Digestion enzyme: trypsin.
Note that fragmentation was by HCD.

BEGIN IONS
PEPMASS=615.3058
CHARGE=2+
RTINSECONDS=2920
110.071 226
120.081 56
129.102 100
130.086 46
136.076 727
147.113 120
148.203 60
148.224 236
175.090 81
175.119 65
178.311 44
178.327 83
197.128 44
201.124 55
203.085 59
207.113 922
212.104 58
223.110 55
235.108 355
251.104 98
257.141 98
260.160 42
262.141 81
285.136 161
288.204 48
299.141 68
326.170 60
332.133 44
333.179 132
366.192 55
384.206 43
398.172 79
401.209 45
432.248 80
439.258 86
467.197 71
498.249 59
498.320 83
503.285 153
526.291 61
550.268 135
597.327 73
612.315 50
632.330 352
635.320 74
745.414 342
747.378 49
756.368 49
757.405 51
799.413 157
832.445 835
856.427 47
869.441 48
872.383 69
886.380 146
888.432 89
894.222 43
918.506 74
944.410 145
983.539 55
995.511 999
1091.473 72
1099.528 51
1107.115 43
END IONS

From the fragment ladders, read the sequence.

The precursor at m/z 615.3058, charge 2+, has a neutral mass of 1228.597 Da.

y-ion ladder, read starting at the C-terminus, from H2O plus a proton (19.018):
y1 147.113: +128.095 = K
y2 262.141: +115.028 = D
y3 333.179: +71.038 = A
y4 432.248: +99.069 = V
y5 503.285: +71.037 = A
y6 632.330: +129.045 = E
y7 745.414: +113.084 = L/I
y8 832.445: +87.031 = S
y9 995.511: +163.066 = Y
Spacing between the final y ion and MH+: 234.09 = possibly A + Y, or F + S, or H + P

b ladder (N-terminus first), start = proton (1.007):
b2 235.108: +234.101 = possibly A + Y, or F + S, or H + P
b3 398.172: +163.064 = Y

Putting the steps together: <234.101>YSLEAVADK. This is not a full sequence. Each L may be isoleucine.

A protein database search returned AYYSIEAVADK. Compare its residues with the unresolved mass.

234.101 = AY (calculated 234.100)
Calculated mass 1228.598 Da; observed 1228.597 Da.

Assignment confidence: confident
Ion assignments: 129.10 (y1-H2O), 130.09 (y1-NH3), 136.08 (immonium Y), 147.11 (y1), 201.12 (internal-SI), 207.11 (a2), 223.11 (internal-YS-CO), 235.11 (b2), 251.10 (internal-YS), 262.14 (y2), 333.18 (y3), 398.17 (b3), 401.21 (internal-SIEA), 432.25 (y4), 467.20 (b4-H2O), 503.29 (y5), 632.33 (y6), 745.41 (y7), 832.45 (y8), 995.51 (y9)